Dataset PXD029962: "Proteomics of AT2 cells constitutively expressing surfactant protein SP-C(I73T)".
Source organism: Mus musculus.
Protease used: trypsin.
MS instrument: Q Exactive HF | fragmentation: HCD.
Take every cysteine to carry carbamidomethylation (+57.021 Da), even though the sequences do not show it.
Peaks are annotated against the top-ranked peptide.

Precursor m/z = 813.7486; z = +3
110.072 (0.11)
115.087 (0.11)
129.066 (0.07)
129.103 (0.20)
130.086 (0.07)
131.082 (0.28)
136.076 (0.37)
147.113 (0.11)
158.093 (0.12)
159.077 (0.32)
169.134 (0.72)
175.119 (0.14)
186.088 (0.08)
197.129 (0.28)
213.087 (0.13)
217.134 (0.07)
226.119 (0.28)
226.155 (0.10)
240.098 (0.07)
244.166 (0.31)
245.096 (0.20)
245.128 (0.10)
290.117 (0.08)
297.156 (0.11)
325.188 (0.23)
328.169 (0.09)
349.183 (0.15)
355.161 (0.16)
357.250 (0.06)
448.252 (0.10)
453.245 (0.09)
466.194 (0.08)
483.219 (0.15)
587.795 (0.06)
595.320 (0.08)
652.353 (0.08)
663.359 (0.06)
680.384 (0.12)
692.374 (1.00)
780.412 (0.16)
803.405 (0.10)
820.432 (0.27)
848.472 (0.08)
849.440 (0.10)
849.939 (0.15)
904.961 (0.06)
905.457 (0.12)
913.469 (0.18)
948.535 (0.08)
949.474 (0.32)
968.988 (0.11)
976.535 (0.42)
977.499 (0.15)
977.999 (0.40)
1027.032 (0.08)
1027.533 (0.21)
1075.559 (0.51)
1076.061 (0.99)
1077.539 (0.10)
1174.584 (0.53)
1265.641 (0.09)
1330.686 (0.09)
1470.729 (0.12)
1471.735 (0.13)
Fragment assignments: [(131.082, "a2"), (158.093, "y1-17"), (159.077, "b2"), (169.134, "int(PV-28)"), (175.119, "y1"), (197.129, "int(PV)"), (217.134, "int(PF-28)"), (226.119, "int(QP)"), (245.128, "int(PF)"), (290.117, "b3"), (297.156, "int(PAQ)"), (325.188, "int(PVQ)"), (328.169, "int(MPV)"), (349.183, "y3"), (355.161, "int(PQE)"), (448.252, "y4"), (453.245, "int(PVQQ)"), (483.219, "int(QPQE)"), (587.795, "y10^2+"), (595.320, "y5"), (680.384, "int(PVQQAR)"), (692.374, "y6"), (803.405, "y7-17"), (820.432, "y7"), (849.440, "y15^2+"), (849.939, "y15^2+ M+1"), (904.961, "y16-17^2+"), (905.457, "y16-17^2+ M+1"), (913.469, "y16^2+"), (949.474, "y8"), (968.988, "y17-17^2+"), (977.499, "y17^2+"), (1027.032, "y18^2+"), (1075.559, "y19^2+"), (1076.061, "y19^2+ M+1"), (1077.539, "y9"), (1174.584, "y10"), (1265.641, "b12"), (1470.729, "y13"), (1471.735, "y13 M+1")]
Rank 1: SAMPVQQARPAQPQEQPFVSSR, 99%
Modified residues: none; Chemical formula: C104H167N33O33S; Monoisotopic mass: 2438.2125 Da; Precursor error: +4.7 ppm; Bonds covered: 16 of 21; Measured neutral mass: 2438.224 Da; Order not fixed by the main ion series: S1-A2, A8-R9, P10-Q12